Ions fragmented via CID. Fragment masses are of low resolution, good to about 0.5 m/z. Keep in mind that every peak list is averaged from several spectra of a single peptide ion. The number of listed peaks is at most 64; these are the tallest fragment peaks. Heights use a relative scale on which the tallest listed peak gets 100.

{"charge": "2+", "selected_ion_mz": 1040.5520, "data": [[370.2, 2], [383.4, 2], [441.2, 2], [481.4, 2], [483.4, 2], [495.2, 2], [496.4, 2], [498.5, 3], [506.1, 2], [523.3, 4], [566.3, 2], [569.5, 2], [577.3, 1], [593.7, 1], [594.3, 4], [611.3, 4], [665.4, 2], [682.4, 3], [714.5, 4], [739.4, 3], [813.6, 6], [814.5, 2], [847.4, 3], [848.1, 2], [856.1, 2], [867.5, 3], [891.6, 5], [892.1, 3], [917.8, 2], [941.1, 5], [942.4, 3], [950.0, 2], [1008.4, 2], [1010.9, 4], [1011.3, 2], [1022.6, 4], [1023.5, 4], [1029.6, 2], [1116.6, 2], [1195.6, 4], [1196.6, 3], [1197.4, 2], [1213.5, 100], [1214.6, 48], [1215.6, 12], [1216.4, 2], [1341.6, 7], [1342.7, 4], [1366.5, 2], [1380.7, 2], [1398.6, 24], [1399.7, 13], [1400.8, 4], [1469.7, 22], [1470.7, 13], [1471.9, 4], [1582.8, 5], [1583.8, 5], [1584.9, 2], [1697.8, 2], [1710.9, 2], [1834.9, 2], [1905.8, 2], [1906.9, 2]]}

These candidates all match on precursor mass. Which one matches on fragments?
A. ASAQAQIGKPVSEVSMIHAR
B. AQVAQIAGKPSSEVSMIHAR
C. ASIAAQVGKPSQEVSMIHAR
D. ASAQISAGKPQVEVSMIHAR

B; AQVAQIAGKPSSEVSMIHAR.

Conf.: 99%
Fragment assignments: 383.4 [y3], 714.5 [y6], 813.6 [y7], 942.4 [y8], 1029.6 [y9], 1213.5 [y11], 1341.6 [y12], 1398.6 [y13], 1469.7 [y14], 1582.8 [y15], 891.6 [y17 2+], 941.1 [y18 2+], 611.3 [b6], 682.4 [b7], 739.4 [b8], 867.5 [b9], 1697.8 [b17], 1834.9 [b18], 1195.6 [y11-H2O], 594.3 [b6-NH3], 814.5 [y7 isotope], 1214.6 [y11 isotope], 1342.7 [y12 isotope], 1399.7 [y13 isotope], 1470.7 [y14 isotope], 1583.8 [y15 isotope]